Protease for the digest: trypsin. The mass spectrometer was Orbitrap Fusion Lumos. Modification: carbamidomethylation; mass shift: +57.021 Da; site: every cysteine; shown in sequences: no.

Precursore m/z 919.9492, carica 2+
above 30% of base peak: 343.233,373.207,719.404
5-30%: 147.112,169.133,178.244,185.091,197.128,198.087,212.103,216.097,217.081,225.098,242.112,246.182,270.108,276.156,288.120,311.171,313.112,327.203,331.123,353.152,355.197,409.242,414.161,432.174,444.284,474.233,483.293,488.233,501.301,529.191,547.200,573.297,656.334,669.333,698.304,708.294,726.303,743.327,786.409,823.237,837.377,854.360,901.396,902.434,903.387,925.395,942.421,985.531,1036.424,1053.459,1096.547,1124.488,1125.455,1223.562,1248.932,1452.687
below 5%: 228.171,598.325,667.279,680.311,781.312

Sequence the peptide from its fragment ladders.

The neutral mass calculated from the precursor m/z 919.9492 and charge 2+ is 1837.884 Da.

y series, C-terminal end first, starting from the mass of water plus a proton (19.018):
y1 147.112: +128.094 = K
y2 246.182: +99.070 = V
y3 343.233: +97.051 = P
y4 444.284: +101.051 = T
y5 501.301: +57.017 = G
y 985.531: +484.230 = an unread stretch
Last y -> MH+ (whole peptide): 853.36 = an unread stretch

Stepping through the b ions from the N-terminus, beginning from a proton (1.007):
b 288.120: +287.113 = a gap consistent with T + W
b 726.303: +438.183 = an unread stretch
b 854.360: +128.057 = Q
b 925.395: +71.035 = A
b 1053.459: +128.064 = Q
b 1124.488: +71.029 = A
b 1223.562: +99.074 = V

Joining the ladders at b 1223.562 and y 501.301: 115.04 = D

Combined: {287.113}{438.183}QAQAVDGTPVK. These steps give only the mass of each gap.

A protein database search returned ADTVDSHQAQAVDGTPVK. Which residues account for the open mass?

287.113 = ADT (calculated 287.112)
438.183 = VDSH (calculated 438.186)
Total: 1837.881 Da calculated, 1837.884 Da from the precursor.

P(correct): 99%
Peak annotations:
- y3, 343.233
- b9, 925.395
- b8, 854.360
- b11, 1124.488
- b14++, 698.304
- y1, 147.112
- y5, 501.301
- b10, 1053.459
- b7, 726.303
- y10, 985.531
- int. GTPV, 355.197
- y4, 444.284
- y14, 1452.687
- y11-NH3, 1096.547
- b3-H2O, 270.108
- b12, 1223.562
- b3, 288.120
- b7-H2O, 708.294
- b10-NH3, 1036.424
- y2, 246.182
- y5-H2O, 483.293
- y13++, 669.333
- y2-H2O, 228.171
- y6-H2O, 598.325